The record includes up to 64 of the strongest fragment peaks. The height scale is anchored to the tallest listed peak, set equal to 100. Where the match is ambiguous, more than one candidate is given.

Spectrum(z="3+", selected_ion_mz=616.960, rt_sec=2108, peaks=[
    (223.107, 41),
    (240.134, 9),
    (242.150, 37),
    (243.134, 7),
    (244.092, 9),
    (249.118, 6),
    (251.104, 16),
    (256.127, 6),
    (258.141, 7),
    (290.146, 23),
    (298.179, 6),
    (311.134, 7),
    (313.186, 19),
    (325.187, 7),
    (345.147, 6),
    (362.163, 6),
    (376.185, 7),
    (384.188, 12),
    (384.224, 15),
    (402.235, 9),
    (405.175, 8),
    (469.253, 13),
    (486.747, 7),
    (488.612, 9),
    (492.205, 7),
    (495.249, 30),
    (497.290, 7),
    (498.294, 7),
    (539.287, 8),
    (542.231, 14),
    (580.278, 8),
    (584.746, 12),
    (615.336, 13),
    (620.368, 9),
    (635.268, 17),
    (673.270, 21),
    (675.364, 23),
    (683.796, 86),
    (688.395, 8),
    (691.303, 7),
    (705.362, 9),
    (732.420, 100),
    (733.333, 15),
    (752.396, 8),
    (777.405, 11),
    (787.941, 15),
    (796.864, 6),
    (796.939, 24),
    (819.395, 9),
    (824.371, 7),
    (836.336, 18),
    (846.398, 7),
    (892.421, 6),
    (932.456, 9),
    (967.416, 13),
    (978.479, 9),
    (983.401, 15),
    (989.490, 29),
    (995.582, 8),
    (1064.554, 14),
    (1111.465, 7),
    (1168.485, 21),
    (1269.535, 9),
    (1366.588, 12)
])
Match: LQAAVPTGGAFYMHDDR [0.99]
PTMs: none
Theoretical neutral mass: 1847.8625 Da
Bonds covered: 13 of 16
Neutral mass: 1847.858 Da
Residues the ladder does not order: L1-Q2, G9-A10, D16-R17
Assigned peaks: 683.796 (y12++); 242.150 (b2+); 290.146 (y2+); 673.270 (y5+); 1168.485 (y10+); 313.186 (b3+); 836.336 (y6+); 635.268 (y11++); 983.401 (y7+); 384.224 (b4+); 733.333 (y13++); 542.231 (y4+); 384.188 (internal PTGGA); 1366.588 (y12+); 584.746 (y10++); 1269.535 (y11+); 405.175 (y3+); 492.205 (y7++); 1111.465 (y9+); 256.127 (internal PTG); 298.179 (internal VPT)

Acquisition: Species of origin: Arabidopsis thaliana. Sample conditions: extract: IgG bead affinity purification, in-gel tryptic digest. The digest was prepared with trypsin. Instrument for these spectra: maXis.